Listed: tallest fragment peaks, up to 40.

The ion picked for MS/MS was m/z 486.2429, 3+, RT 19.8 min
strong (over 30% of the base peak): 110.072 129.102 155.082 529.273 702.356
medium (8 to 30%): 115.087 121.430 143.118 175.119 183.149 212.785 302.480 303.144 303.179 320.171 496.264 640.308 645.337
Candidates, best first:
1. YRPLDGPEPEQR	99%
PTMs: none | Chemical formula: C63H97N19O21 | Theoretical neutral mass: 1455.7106 Da | Backbone bonds with an ion: 6 of 11
Peak labels: 155.082 is internal GP, 175.119 is y1, 303.144 is b2-NH3, 303.179 is y2, 320.171 is b2, 529.273 is y4, 640.308 is y5-H2O, 645.337 is b5, 702.356 is b6

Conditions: Sample organism: Microbacterium sp. Digestion of the proteins employed trypsin. Data were collected on Q Exactive HF.